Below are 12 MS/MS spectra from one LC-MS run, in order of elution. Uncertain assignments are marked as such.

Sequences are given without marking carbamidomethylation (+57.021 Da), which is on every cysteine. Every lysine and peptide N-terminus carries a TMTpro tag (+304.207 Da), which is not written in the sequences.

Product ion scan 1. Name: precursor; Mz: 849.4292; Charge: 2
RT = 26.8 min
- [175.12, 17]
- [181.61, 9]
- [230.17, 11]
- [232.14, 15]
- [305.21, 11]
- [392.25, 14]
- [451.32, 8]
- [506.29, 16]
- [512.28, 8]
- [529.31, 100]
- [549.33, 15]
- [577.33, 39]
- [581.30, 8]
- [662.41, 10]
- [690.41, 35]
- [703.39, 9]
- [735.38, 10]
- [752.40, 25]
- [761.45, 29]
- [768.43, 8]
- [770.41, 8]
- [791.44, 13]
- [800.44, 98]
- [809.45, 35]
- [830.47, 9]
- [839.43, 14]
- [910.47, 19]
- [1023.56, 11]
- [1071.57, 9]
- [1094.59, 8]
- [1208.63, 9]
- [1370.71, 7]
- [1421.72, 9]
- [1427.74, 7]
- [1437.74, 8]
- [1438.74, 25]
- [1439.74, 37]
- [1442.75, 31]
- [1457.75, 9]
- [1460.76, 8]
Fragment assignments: y1 +R (175.12), y2 +G (232.14), y5 +PSL (529.31), y8 +PGS (770.41), b1 +S (392.25), b2 +N (506.29), b3 +A (577.33), b4 +I (690.41), b5 +A (761.45), y5-NH3 (512.28), y8-H2O (752.40), y9-H3PO4 (839.43), y10-H3PO4 (910.47), y11-H3PO4 (1023.56), y12-H3PO4 (1094.59), y13-H3PO4 (1208.63), b6-H3PO4 (830.47), b9-H3PO4 (1071.57), a3 (549.33), a4 (662.41), prec-H3PO4++ (800.44), whole tag (305.21)
Suggested sequence: SNAIAS[Phospho]PGSPSLGR
Reliability: weak, 60%
Close rivals: SNAIASPGS[Phospho]PSLGR - weak, 40%
Too few site-determining ions to place the modification firmly.
Source protein: Tensin-1 (TNS1, Q9HBL0)

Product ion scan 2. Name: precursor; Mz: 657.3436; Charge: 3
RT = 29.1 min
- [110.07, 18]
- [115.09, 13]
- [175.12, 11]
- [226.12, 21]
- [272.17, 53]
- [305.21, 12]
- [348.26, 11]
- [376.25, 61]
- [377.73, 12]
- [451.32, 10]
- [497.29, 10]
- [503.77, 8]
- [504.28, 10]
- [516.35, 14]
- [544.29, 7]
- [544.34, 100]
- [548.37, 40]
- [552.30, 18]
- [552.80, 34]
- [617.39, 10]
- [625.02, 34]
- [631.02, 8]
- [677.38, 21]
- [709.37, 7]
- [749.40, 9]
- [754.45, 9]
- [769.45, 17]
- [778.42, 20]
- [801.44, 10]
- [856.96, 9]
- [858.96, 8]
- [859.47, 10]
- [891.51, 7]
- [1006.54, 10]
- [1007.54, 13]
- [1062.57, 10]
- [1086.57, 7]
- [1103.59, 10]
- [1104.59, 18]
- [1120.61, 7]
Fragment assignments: y1 +R (175.12), y2 +P (272.17), b1 +A (376.25), b3 +PA (544.34), b5 +PQ (769.45), y4-H3PO4 (497.29), y6-H3PO4 (709.37), y9-H3PO4 (1006.54), y9-H3PO4++ (503.77), y10-H3PO4 (1103.59), y10-H3PO4++ (552.30), a1 (348.26), a3 (516.35), internal PQ (226.12), whole tag (305.21)
Suggested sequence: APAPQPPSLPDRS[Phospho]PR
Reliability: very strong, 99%
Modified residues: phosphorylation on S13
Source protein: Synaptopodin (SYNPO, Q8N3V7)

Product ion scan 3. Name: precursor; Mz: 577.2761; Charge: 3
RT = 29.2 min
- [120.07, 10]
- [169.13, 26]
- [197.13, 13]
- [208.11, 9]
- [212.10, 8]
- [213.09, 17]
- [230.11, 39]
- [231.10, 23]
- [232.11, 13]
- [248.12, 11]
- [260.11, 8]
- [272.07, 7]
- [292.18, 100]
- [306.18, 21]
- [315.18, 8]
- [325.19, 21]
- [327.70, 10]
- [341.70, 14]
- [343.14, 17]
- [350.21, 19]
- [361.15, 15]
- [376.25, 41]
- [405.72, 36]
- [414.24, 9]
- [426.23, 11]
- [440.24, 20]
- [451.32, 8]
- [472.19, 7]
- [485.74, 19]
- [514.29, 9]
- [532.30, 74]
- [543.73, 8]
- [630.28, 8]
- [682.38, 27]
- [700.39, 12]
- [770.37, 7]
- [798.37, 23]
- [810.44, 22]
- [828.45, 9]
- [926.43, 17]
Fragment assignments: y1 +T (120.07), y2 +Q (248.12), b1 +A (376.25), b3 +SS[Phospho] (630.28), b5 +PA (798.37), b6 +Q (926.43), y2-H2O (230.11), y2-NH3 (231.10), y4-H2O (426.23), b3-H3PO4 (532.30), b5-H3PO4 (700.39), b6-H3PO4 (828.45), a5 (770.37), internal PVQ (325.19), internal CVT-H2O (343.14), internal CVT (361.15)
Suggested sequence: ASS[Phospho]PAQCVTPVQT
Reliability: strong, 90%
Close rivals: AS[Phospho]SPAQCVTPVQT - very weak, 10%
Too few site-determining ions to place the modification firmly.
Modified residues: phosphorylation on S3
Source protein: Phosphatidylinositol-3,5-bisphosphate 3-phosphatase MTMR2 (MTMR2, Q13614)

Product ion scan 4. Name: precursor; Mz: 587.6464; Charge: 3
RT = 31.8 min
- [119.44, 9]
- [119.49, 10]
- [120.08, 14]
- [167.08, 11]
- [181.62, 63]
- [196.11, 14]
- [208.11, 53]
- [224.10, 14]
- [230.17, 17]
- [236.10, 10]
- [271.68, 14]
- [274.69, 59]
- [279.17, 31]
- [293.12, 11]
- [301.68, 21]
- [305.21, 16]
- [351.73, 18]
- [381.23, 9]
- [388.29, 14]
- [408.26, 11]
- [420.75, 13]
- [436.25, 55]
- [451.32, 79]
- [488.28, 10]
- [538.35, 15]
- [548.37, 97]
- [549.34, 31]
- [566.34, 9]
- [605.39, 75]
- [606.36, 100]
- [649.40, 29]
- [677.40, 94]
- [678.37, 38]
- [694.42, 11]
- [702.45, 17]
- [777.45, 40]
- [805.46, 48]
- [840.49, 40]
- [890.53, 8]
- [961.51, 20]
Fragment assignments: y1 +K (451.32), y2 +P (548.37), y2++ (274.69), y3 +G (605.39), y4 +P (702.45), y4++ (351.73), b1 +M (436.25), b2 +I (549.34), b3 +G (606.36), b4 +A (677.40), b5 +Q (805.46), b7-H3PO4 (961.51), a1 (408.26), a4 (649.40), whole tag (305.21)
Suggested sequence: MIGAQSS[Phospho]PGPK
Reliability: moderate, 70%
Close rivals: MIGAQS[Phospho]SPGPK - very weak, 25%
Too few site-determining ions to place the modification firmly.
Source protein: Triple functional domain protein (TRIO, O75962)

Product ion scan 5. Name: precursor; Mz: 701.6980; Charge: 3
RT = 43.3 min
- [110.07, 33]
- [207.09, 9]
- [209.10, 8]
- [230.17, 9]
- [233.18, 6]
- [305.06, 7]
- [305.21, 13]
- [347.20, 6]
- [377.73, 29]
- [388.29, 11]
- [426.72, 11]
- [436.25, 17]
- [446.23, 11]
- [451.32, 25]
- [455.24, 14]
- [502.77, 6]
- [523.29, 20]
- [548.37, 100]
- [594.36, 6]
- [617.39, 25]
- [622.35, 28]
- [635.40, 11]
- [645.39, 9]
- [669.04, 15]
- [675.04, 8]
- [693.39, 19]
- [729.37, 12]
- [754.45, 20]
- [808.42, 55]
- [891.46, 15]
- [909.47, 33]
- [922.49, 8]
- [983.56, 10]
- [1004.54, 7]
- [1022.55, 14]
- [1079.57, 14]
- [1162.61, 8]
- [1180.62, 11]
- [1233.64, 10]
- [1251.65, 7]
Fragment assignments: y1 +K (451.32), y2 +P (548.37), y4++ +HS[Phospho] (426.72), b1 +M (436.25), b2 +S (523.29), b3 +V (622.35), b4 +A (693.39), b5 +D (808.42), b6 +T (909.47), b7 +L (1022.55), b8 +G (1079.57), b9 +T (1180.62), b10 +A (1251.65), y3-H3PO4 (617.39), y4-H3PO4 (754.45), y4-H3PO4++ (377.73), y7-H3PO4 (983.56), b6-H2O (891.46), b7-H2O (1004.54), b9-H2O (1162.61), b10-H2O (1233.64), b12-H3PO4++ (729.37), a3 (594.36), prec-H3PO4+++ (669.04), internal AH (209.10), internal HS[Phospho] (305.06), immonium H (110.07), whole tag (305.21)
Suggested sequence: MSVADTLGTAHS[Phospho]PK
Reliability: very strong, 99%
Modified residues: phosphorylation on S12
Source protein: Probable E3 ubiquitin-protein ligase IRF2BPL (IRF2BPL, Q9H1B7)

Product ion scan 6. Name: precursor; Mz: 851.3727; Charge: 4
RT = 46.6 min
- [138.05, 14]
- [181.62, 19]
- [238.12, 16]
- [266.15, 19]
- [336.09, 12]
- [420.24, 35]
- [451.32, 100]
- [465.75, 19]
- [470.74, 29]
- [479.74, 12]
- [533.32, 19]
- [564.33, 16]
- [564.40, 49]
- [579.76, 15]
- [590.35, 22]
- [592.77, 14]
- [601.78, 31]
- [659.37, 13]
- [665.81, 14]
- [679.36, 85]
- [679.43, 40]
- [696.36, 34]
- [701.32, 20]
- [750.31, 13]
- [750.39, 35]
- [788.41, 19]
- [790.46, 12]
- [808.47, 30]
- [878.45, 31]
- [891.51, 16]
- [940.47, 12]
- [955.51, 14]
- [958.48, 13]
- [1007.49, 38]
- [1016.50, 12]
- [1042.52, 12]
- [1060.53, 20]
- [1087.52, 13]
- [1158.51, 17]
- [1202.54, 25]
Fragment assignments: y5 (696.36), y9 (1158.51), y9++ (579.76), b3 +TSA (564.33), b4 +D (679.36), b5 +A (750.39), b6 +Q (878.45), b7 +E (1007.49), y9-H3PO4 (1060.53), b8-NH3 (1087.52), internal PAS[Phospho] (336.09)
Suggested sequence: TSADAQEPAS[Phospho]PVVSPQQS[Phospho]PPTS[Phospho]PHTWR
Reliability: very weak, 30%
Close rivals: TSADAQEPASPVVS[Phospho]PQQS[Phospho]PPTS[Phospho]PHTWR - very weak, 25%; TSADAQEPAS[Phospho]PVVS[Phospho]PQQSPPTS[Phospho]PHTWR - very weak, 25%
Too few site-determining ions to place the modification firmly.
Source protein: RalBP1-associated Eps domain-containing protein 1 (REPS1, Q96D71)

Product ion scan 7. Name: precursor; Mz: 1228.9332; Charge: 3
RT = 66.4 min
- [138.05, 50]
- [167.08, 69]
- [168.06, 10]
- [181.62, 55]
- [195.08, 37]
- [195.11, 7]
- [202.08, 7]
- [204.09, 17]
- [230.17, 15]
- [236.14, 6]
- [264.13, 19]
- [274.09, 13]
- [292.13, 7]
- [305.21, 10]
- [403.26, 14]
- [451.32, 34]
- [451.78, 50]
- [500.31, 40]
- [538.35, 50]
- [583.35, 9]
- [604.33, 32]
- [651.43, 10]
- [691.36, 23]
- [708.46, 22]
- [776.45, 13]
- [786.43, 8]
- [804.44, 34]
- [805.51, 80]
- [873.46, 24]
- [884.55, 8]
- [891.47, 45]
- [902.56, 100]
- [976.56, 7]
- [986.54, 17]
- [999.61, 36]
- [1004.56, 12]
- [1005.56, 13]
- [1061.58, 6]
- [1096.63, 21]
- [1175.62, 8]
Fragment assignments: y1 +K (451.32), y2 +S (538.35), y3 +L (651.43), y4 +G (708.46), y5 +P (805.51), y5++ (403.26), y6 +P (902.56), y6++ (451.78), y7 +P (999.61), y7++ (500.31), b3 +PSD (604.33), b4 +S (691.36), b5 +L (804.44), b6 +S (891.47), b7 +I (1004.56), b8 +G (1061.58), b9 +N (1175.62), y6-H2O (884.55), y9-H3PO4++ (583.35), b5-H2O (786.43), b6-H2O (873.46), b7-H2O (986.54), a5 (776.45), a7 (976.56), internal PP (195.11), internal NS (202.08), whole tag (305.21), b7 13C (1005.56)
Suggested sequence: PSDSLSIGNGDNSQQISNSDTPS[Phospho]PPPGLSK
Reliability: moderate, 75%
Close rivals: PSDSLSIGNGDNSQQISNSDT[Phospho]PSPPPGLSK - very weak, 10%; PSDSLSIGNGDNSQQIS[Phospho]NSDTPSPPPGLSK - very weak, 5%
Too few site-determining ions to place the modification firmly.
Source protein: CCR4-NOT transcription complex subunit 4 (CNOT4, O95628)

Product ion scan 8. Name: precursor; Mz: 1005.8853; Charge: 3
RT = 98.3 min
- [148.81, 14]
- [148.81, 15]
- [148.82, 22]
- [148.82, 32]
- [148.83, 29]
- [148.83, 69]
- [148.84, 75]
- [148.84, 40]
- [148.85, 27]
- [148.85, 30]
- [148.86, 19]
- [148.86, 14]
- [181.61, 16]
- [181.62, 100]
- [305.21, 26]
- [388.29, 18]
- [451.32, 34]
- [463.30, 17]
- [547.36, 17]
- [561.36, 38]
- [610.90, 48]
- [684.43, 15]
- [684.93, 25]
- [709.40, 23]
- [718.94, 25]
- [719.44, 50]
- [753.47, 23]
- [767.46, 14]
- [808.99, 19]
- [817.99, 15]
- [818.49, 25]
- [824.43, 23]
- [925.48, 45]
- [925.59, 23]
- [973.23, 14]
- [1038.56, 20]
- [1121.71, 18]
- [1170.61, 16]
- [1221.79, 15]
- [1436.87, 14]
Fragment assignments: y1 +K (451.32), y3 +EE (709.40), y4 +D (824.43), y5 +T (925.48), y6 +L (1038.56), b3 +STK (925.59), b3++ (463.30), b5 +PV (1121.71), b5++ (561.36), b6++ +V (610.90), b7++ +F (684.43), b8-H3PO4 (1436.87), b8-H3PO4++ (718.94), b9-H3PO4++ (767.46), b10-H3PO4++ (817.99), whole tag (305.21), b7++ 13C (684.93), b8-H3PO4++ 13C (719.44), b10-H3PO4++ 13C (818.49)
Suggested sequence: STKPVVFS[Phospho]PTLMLTDEEK picked at isotope +1
Reliability: very strong, 99%
Modified residues: phosphorylation on S8
Source protein: Ubiquitin carboxyl-terminal hydrolase 8 (USP8, P40818)

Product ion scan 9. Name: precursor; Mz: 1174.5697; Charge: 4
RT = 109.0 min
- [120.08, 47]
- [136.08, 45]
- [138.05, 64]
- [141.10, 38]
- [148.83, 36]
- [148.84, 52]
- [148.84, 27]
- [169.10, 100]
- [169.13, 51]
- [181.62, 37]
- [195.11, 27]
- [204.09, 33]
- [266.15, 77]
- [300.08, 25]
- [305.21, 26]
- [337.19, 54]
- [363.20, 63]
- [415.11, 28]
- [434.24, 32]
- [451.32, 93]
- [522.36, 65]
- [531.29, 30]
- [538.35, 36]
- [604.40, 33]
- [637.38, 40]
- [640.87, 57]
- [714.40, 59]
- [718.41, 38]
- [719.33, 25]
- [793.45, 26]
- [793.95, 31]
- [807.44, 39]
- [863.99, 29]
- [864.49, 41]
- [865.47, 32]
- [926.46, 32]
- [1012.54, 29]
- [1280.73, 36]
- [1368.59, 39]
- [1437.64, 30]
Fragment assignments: y1 +K (451.32), y2 +A (522.36), y3 +D (637.38), y5 +CE (926.46), b6 (1280.73), b6++ (640.87), b7++ +F (714.40), b8++ +W (807.44), b9++ +L (863.99), y10-H3PO4 (1437.64), y10-H3PO4++ (719.33), internal PPA (266.15), internal PAPA (337.19), internal PPPA (363.20), internal PPAPA (434.24), internal PPPAPA (531.29), immonium F (120.08), whole tag (305.21), b9++ 13C (864.49)
Suggested sequence: KAEDLDFWLSTT[Phospho]PPPAPAPAPAPVPS[Phospho]TDECEDAK picked at isotope +2
Reliability: weak, 40%
Close rivals: KAEDLDFWLSTT[Phospho]PPPAPAPAPAPVPST[Phospho]DECEDAK picked at isotope +2 - very weak, 25%; KAEDLDFWLS[Phospho]TTPPPAPAPAPAPVPS[Phospho]TDECEDAK picked at isotope +2 - very weak, 5%; KAEDLDFWLST[Phospho]TPPPAPAPAPAPVPS[Phospho]TDECEDAK picked at isotope +2 - very weak, 5%
Too few site-determining ions to place the modification firmly.

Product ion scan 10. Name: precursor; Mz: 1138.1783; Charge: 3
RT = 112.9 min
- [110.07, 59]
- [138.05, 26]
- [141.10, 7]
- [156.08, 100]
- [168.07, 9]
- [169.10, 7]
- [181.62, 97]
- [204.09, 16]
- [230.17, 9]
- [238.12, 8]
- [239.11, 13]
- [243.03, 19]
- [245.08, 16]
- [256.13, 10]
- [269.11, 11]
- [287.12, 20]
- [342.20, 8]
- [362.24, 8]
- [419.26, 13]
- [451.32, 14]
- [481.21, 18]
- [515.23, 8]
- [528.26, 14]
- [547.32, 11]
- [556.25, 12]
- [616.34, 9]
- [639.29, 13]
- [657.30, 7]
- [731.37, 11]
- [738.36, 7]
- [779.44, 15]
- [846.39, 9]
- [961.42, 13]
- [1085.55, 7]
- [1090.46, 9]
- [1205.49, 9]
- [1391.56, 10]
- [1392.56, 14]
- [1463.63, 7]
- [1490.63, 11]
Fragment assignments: y1 +H (156.08), y2 +M (287.12), y4 +DL (515.23), b1 +G (362.24), b2 +G (419.26), b3 +Q (547.32), y2-H2O (269.11), b4-H3PO4 (616.34), b5-H3PO4 (731.37), b6-H3PO4 (846.39), b7-H3PO4 (961.42), b8-H3PO4 (1090.46), b9-H3PO4 (1205.49), b11-H3PO4 (1391.56), b12-H3PO4 (1490.63), internal PA-CO (141.10), internal PA (169.10), internal PAS-H2O (238.12), internal HT (239.11), internal DE (245.08), internal PAS (256.13), internal LLD (342.20), internal PASYH (556.25), internal PASYHT (657.30), immonium H (110.07), b11-H3PO4 13C (1392.56)
Suggested sequence: GGQS[Phospho]DDDEDEGVPASYHTVSLQLLDLMH
Reliability: strong, 95%
Modified residues: phosphorylation on S4
Source protein: Isoform 2 of Golgi-specific brefeldin A-resistance guanine nucleotide exchange factor 1 (GBF1, Q92538-2)

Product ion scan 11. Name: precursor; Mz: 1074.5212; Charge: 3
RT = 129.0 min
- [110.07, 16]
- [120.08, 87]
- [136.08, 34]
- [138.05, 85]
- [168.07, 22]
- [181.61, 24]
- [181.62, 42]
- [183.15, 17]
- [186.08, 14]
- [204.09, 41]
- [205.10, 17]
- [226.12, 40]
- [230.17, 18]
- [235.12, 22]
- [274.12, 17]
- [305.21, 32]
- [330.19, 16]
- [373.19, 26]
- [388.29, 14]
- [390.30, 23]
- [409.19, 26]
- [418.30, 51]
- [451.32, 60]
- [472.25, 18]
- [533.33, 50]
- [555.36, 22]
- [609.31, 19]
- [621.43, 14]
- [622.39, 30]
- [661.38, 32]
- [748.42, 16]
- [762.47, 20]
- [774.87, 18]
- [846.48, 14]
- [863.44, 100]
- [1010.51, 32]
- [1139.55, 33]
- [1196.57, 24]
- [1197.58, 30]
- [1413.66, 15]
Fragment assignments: b1 +I (418.30), b2 +D (533.33), b3 +Q (661.38), b4 +S (748.42), b5 +D (863.44), b6 +F (1010.51), b7 +E (1139.55), b8 +G (1196.57), y8-H3PO4 (846.48), a1 (390.30), internal GF (205.10), internal PQ (226.12), internal HP (235.12), internal PQF (373.19), internal PQFV (472.25), internal PQFVH (609.31), immonium H (110.07), immonium F (120.08), immonium Y (136.08), whole tag (305.21), b8 13C (1197.58)
Suggested sequence: IDQSDFEGFSYVNPQFVHPILQS[Phospho]AV
Reliability: strong, 85%
Modified residues: phosphorylation on S23
Source protein: Protein kinase C alpha type (PRKCA, P17252)

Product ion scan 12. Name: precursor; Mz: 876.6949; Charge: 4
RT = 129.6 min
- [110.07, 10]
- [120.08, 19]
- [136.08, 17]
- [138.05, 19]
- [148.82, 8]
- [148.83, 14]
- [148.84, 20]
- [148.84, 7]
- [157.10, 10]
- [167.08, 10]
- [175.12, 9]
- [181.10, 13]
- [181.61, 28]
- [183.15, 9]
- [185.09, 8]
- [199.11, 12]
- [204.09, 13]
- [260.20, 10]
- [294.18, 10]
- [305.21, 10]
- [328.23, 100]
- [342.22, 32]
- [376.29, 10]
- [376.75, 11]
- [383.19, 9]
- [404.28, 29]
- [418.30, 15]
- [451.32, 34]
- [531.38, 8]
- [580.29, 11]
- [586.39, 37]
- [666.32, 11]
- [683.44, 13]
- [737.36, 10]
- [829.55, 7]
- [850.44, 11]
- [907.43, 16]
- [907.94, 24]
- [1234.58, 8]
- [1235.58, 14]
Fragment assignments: y1 +R (175.12), y5 (666.32), y6 +A (737.36), y7 +L (850.44), y22++ (1234.58), b1 +V (404.28), b3-H2O (586.39), a1 (376.29), immonium H (110.07), immonium F (120.08), immonium Y (136.08), whole tag (305.21)
Suggested sequence: VLSTNTDDNIGGAHFTETLAQYLASEFQR picked at isotope +1
Reliability: weak, 60%

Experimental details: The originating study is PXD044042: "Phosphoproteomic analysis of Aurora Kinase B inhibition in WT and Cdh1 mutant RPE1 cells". This one is from Homo sapiens. The study asks how inhibition of Aurora kinase B with barasertib changes protein phosphorylation in wild-type and Cdh1 mutant RPE1 cells. Conditions were multiplexed with TMT16 labelling, and phosphopeptides were enriched and analysed; both runs hold the pooled labelled mix. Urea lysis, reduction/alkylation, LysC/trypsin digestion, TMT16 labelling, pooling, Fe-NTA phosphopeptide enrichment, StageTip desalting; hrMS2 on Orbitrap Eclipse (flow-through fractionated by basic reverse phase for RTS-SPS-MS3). Experimental condition: strain: RPE1; material: cells; tmt mix: wild type and Cdh1 mutant, barasertib and untreated. Protein digestion was performed with trypsin. Fragment spectra were generated by HCD and measured on Orbitrap Eclipse.